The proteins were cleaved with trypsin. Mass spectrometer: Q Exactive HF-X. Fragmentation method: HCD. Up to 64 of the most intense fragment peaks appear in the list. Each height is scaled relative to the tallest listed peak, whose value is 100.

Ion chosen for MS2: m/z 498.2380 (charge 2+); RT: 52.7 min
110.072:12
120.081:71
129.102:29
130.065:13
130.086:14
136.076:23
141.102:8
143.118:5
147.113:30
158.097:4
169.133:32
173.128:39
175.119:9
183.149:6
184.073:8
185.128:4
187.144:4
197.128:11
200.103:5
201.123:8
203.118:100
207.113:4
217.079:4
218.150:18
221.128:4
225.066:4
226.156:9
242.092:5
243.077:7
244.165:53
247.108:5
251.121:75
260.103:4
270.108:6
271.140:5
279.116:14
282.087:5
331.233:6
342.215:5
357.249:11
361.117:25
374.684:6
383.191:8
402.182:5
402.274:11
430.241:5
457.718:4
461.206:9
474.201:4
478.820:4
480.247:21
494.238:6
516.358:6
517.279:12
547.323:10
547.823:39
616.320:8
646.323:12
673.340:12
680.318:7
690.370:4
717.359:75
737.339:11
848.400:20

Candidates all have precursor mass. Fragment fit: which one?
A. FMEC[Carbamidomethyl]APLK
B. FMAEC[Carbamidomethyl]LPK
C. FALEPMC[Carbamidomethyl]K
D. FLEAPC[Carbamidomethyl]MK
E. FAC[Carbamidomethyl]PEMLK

Option B: FMAEC[Carbamidomethyl]LPK.

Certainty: secure
What each peak is:
120.081 → imm(F)
129.102 → y1-H2O
130.086 → y1-NH3
147.113 → y1
226.156 → y2-H2O
244.165 → y2
251.121 → a2
279.116 → b2
357.249 → y3
361.117 → AEC[Carbamidomethyl] internal
474.201 → AEC[Carbamidomethyl]L internal
517.279 → y4
646.323 → y5
717.359 → y6
848.400 → y7